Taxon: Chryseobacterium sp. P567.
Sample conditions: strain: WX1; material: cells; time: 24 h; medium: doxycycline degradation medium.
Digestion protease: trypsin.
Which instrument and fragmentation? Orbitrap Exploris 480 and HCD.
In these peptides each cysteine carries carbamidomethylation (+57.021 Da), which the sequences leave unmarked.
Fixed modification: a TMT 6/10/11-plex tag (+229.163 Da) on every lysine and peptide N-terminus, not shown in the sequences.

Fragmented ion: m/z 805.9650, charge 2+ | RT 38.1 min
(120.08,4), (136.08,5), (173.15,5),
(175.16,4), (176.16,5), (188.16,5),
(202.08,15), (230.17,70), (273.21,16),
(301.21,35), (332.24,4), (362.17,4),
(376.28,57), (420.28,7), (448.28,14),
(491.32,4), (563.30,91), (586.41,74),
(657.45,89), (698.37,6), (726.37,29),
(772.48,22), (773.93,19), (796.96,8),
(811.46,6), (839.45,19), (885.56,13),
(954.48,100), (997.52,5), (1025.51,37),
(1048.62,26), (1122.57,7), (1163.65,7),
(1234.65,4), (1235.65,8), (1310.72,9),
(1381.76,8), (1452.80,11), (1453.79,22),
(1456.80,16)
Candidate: AFDYLDAPIK
Confidence in the match: confident, 99%
Modified residues: only the fixed ones
Elemental formula: C71[13C]8H121N13[15N]2O20
Precursor error: +2.1 ppm
Bonds covered: 9 of 9
Neutral mass: 1609.915 Da
Fragment matches:
immonium F 120.08
immonium Y 136.08
cleaved tag 230.17
a1+ 273.21
b1+ 301.21
y1+ 376.28
a2+ 420.28
b2+ 448.28
b3+ 563.30
y3+ 586.41
y4+ 657.45
a4+ 698.37
b4+ 726.37
y5+ 772.48
p-H2O++ 796.96
a5+ 811.46
b5+ 839.45
y6+ 885.56
b6+ 954.48
a7+ 997.52
b7+ 1025.51
y7+ 1048.62
b8+ 1122.57
y8+ 1163.65
b9+ 1235.65
y9+ 1310.72